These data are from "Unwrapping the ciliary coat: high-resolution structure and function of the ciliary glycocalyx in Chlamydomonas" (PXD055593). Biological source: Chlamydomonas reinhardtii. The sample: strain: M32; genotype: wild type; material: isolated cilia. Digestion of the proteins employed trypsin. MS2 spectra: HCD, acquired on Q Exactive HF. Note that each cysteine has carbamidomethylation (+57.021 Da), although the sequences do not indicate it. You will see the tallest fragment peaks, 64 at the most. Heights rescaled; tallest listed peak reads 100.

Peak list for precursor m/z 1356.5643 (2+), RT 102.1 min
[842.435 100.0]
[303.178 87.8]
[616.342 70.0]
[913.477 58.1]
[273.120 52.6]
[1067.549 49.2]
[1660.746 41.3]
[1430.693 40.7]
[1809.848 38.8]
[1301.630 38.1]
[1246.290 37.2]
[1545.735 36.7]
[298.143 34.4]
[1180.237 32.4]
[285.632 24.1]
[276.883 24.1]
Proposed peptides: {"GSQVGDAEDEDDESFAM(ox)APEALEQR": "low"}
Neutral mass: 2711.114 Da
What each peak is: b3 (273.120) | APE internal (298.143) | y2 (303.178) | y5 (616.342) | y7 (842.435) | y8 (913.477) | y10-CH4SO (1067.549) | y13-CH4SO (1430.693) | y15-CH4SO (1660.746)